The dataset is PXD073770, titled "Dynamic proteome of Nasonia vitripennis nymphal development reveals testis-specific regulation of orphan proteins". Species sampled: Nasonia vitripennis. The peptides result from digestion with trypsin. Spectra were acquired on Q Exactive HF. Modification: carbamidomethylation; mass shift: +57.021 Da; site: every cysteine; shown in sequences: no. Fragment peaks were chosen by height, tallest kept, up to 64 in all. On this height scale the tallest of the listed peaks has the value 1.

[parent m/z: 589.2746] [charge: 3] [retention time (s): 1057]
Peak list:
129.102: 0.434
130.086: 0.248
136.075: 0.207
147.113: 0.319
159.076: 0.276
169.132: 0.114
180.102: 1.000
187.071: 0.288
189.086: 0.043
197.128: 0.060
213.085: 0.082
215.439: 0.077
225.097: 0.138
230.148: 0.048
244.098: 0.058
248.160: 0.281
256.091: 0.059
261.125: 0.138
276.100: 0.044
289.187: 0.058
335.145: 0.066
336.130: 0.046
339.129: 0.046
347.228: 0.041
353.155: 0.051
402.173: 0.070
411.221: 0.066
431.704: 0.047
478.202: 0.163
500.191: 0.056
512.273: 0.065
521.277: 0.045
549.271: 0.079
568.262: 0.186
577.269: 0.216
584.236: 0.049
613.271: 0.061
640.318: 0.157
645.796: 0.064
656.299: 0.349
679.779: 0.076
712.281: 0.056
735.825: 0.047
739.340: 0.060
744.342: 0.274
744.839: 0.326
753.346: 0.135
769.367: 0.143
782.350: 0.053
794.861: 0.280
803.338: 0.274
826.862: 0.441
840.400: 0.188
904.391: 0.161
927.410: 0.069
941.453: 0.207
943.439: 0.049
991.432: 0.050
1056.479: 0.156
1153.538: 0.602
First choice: LM[+15.9949]QSHPDTAEQTYTK, probability 99%
Modifications: oxidation on M2
Mass error: +1.8 ppm
Precursor neutral mass: 1764.802 Da
Peak identities: 147.113 is y1 | 248.160 is y2 | 411.221 is y3 | 512.273 is y4 | 640.318 is y5 | 769.367 is y6 | 840.400 is y7 | 941.453 is y8 | 1056.479 is y9 | 1153.538 is y10 | 577.269 is y10++ | 645.796 is y11++ | 753.346 is y13++ | 826.862 is y14++ | 261.125 is b2 | 613.271 is b5 | 129.102 is y1-H2O | 130.086 is y1-NH3 | 230.148 is y2-H2O | 568.262 is y10-H2O++ | 744.342 is y13-H2O++ | 744.839 is y13-NH3++ | 794.861 is y14-CH4SO++ | 197.128 is b2-CH4SO | 549.271 is b5-CH4SO | 213.085 is internal PD | 225.097 is internal SH | 276.100 is internal M[+15.9949]Q | 335.145 is internal QSH-H2O | 353.155 is internal QSH | 500.191 is internal M[+15.9949]QSH | 136.075 is Imm-Y
Probably mixed in: DASTM[+15.9949]GYM[+15.9949]AAK/2 at m/z 589.25, with 187.071 is b2 | 289.187 is y3 | 656.299 is y6 | 803.338 is y7 | 904.391 is y8